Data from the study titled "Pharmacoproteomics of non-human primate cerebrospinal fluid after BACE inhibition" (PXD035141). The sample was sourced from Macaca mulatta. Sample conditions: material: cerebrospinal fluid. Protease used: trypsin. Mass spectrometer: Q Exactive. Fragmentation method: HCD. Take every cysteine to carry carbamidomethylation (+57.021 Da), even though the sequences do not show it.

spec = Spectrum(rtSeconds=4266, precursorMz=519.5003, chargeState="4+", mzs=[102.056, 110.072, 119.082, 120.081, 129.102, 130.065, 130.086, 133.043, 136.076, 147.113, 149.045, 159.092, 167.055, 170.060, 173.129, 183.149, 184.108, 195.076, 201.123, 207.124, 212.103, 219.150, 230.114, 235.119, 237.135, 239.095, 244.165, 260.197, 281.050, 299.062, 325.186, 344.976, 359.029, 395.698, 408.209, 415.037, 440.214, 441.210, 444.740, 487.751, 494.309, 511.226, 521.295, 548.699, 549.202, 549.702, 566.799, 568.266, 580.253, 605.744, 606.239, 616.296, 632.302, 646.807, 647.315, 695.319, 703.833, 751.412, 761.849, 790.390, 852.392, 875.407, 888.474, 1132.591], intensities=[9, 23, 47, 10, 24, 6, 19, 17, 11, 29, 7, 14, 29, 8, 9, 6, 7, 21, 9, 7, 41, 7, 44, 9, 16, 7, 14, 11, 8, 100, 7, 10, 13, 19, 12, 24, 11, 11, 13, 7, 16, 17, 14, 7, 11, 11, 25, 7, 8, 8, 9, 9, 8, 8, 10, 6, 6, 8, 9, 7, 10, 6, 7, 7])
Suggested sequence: TQPNLDNCPFHEQPHLK (prob. 0.99)
Mods: only the fixed ones
Calculated monoisotopic mass: 2073.9691 Da
Error: +1.5 ppm
Matched intensity: 37%
Bonds covered: 9 of 16
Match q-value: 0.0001
Order taken from the database: T1-Q2, P3-N4, L5-D6, N7-C8, P9-F10, E12-Q13, P14-H15
Interpreted peaks: b2 230.114; b2-H2O 212.103; y1 147.113; y9++ 566.799; y1-H2O 129.102; immonium H 110.072; y1-NH3 130.086; immonium C(cam) 133.043; y4 494.309; y7++ 444.740; y2 260.197; int. PNLD 440.214; b4 441.210; immonium F 120.081; immonium E 102.056; y6 751.412; y7 888.474; int. PNL 325.186; y9 1132.591; y11-NH3++ 695.319; y11++ 703.833